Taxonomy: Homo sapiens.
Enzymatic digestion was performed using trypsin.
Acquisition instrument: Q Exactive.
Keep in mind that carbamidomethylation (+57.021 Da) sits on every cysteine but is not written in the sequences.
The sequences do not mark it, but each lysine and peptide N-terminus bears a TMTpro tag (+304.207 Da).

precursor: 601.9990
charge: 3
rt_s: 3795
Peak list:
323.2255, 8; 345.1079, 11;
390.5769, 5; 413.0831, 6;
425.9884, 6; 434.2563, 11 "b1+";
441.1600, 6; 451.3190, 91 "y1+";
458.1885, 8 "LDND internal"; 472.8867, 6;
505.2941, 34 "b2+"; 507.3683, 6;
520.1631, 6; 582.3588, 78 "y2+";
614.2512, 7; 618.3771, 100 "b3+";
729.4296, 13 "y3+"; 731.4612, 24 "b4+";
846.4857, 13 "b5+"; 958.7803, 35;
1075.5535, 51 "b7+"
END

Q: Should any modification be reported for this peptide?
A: The answer is no.

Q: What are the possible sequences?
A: EAILDNDFMK
ID confidence: firm, 99%
Also possible: none in contention

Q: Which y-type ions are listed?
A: y1, y2 and y3.